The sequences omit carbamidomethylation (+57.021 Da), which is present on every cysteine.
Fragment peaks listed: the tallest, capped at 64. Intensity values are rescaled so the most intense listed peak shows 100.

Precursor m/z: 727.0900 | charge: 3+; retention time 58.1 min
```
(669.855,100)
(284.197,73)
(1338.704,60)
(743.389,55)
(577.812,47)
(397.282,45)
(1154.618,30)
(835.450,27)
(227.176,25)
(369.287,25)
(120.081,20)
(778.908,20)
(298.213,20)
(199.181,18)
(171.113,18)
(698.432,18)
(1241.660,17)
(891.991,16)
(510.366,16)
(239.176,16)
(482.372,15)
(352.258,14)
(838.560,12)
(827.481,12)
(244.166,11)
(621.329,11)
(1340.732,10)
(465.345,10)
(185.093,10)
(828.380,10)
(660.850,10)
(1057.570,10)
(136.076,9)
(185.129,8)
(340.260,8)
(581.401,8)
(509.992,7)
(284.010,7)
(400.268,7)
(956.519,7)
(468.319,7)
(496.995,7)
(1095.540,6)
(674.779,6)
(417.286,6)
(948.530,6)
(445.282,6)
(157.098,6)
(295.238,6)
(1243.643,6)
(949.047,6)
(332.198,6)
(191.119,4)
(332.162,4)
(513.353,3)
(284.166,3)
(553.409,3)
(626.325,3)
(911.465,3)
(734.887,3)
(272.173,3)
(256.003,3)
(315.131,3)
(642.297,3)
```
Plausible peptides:
- IGLLLLAFPSPTEEGQLRPK (secure, 99%)
Elemental formula: C101H167N25O28 | Calculated monoisotopic mass: 2178.2412 Da | Precursor error: +3.2 ppm | Matched intensity: 81% | Measured neutral mass: 2178.248 Da | Residues whose order the peaks leave open: I1-G2, G15-Q16, P19-K20
Peak annotations:
```
(669.855,100) <y12^2+>
(284.197,73) <b3>
(1338.704,60) <y12>
(743.389,55) <y13^2+>
(577.812,47) <y10^2+>
(397.282,45) <b4>
(1154.618,30) <y10>
(835.450,27) <y15^2+>
(227.176,25) <internal LL>
(369.287,25) <a4>
(120.081,20) <immonium F>
(778.908,20) <y14^2+>
(298.213,20) <internal LLA>
(199.181,18) <internal LL-28>
(171.113,18) <b2>
(698.432,18) <y6>
(1241.660,17) <y11>
(891.991,16) <y16^2+>
(510.366,16) <b5>
(239.176,16) <?>
(482.372,15) <a5>
(352.258,14) <?>
(838.560,12) <?>
(827.481,12) <y7>
(244.166,11) <y2>
(621.329,11) <y11^2+>
(1340.732,10) <?>
(465.345,10) <?>
(185.093,10) <internal PS>
(828.380,10) <?>
(660.850,10) <y12-18^2+>
(1057.570,10) <y9>
(136.076,9) <?>
(185.129,8) <internal LA>
(340.260,8) <internal LLL>
(581.401,8) <?>
(509.992,7) <?>
(284.010,7) <?>
(400.268,7) <y3>
(956.519,7) <y8>
(468.319,7) <?>
(496.995,7) <?>
(1095.540,6) <?>
(674.779,6) <?>
(417.286,6) <?>
(948.530,6) <y17^2+>
(445.282,6) <internal LLAF>
(157.098,6) <internal PS-28>
(295.238,6) <?>
(1243.643,6) <?>
(949.047,6) <?>
(332.198,6) <internal LAF>
(191.119,4) <?>
(332.162,4) <internal FPS>
(513.353,3) <y4>
(284.166,3) <?>
(553.409,3) <?>
(626.325,3) <?>
(911.465,3) <?>
(734.887,3) <?>
(272.173,3) <?>
(256.003,3) <?>
(315.131,3) <internal EGQ>
(642.297,3) <?>
```

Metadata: Sample origin: Homo sapiens. Fragmentation = HCD.